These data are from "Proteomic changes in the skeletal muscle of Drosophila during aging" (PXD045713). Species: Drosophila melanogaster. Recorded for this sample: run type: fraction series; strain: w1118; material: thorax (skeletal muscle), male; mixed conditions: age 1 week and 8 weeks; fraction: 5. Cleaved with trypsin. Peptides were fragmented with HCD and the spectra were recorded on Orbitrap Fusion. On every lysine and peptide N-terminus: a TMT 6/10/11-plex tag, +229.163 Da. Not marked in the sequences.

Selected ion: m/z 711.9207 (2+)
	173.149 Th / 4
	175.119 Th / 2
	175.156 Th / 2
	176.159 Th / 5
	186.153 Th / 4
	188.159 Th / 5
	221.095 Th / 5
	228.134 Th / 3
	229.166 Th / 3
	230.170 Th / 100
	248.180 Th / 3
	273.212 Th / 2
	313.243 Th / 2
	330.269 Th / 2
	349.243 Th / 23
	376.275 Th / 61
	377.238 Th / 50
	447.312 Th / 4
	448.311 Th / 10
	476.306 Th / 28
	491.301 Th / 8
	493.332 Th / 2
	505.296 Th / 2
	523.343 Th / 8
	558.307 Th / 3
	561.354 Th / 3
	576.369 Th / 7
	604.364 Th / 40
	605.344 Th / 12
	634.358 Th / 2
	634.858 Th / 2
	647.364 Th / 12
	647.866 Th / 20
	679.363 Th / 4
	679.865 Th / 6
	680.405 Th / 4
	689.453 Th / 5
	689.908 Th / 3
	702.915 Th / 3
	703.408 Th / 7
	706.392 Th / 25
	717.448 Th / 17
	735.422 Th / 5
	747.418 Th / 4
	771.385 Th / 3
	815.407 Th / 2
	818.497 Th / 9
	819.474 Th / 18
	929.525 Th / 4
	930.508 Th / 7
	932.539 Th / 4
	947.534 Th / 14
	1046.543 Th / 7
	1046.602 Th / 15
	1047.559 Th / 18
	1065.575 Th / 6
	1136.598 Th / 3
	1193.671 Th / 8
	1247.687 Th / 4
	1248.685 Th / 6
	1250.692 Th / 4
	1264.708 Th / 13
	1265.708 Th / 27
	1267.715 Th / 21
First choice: FVQLTNDK
P(correct): 99%
Also possible: n/a
Formula: C59[13C]8H109N13[15N]2O18; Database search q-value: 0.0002; Measured neutral mass: 1421.827 Da; Residues whose order the peaks leave open: none
Labelled peaks: [(228.13, "VQ internal"), (230.17, "cleaved tag"), (349.24, "a1"), (376.28, "y1"), (377.24, "b1"), (448.31, "a2"), (476.31, "b2"), (491.30, "y2"), (576.37, "a3"), (604.36, "b3"), (605.34, "y3"), (689.45, "a4"), (702.92, "precursor-H2O^2"), (703.41, "precursor-NH3^2"), (706.39, "y4"), (717.45, "b4"), (818.50, "b5"), (819.47, "y5"), (929.53, "y6-H2O"), (930.51, "y6-NH3"), (932.54, "b6"), (947.53, "y6"), (1046.60, "y7"), (1047.56, "b7")]